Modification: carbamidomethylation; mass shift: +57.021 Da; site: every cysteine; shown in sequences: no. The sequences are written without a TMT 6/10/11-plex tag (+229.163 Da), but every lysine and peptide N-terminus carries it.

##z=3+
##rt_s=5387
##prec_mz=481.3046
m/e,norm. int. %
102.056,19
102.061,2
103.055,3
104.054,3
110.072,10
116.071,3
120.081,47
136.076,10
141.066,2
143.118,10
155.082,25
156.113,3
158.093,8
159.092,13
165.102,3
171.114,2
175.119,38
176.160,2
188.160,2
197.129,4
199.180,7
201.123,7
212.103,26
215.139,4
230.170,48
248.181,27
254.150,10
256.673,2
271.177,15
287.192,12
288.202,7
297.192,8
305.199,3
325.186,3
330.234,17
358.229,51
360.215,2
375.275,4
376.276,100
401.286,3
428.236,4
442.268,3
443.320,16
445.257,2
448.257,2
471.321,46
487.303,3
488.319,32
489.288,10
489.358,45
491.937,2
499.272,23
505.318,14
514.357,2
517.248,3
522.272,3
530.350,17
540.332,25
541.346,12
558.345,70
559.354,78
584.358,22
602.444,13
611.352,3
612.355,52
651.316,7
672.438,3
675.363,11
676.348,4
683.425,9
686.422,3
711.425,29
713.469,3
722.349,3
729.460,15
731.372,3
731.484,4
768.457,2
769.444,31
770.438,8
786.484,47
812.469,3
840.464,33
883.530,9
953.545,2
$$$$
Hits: unassigned
Measured neutral mass: 1440.892 Da

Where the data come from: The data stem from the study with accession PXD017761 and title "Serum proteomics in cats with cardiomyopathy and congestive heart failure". Organism(s): Felis catus. The study looks for serum protein biomarkers of feline primary cardiomyopathy with congestive heart failure. Serum from cats with cardiomyopathy and congestive heart failure, cats with asymptomatic cardiomyopathy and healthy cats was compared by TMT-based quantitative proteomics. Each run is a TMT sixplex pool of five samples plus a pooled internal standard. Recorded for this sample: material: serum. Cleavage enzyme: trypsin. MS instrument: Q Exactive.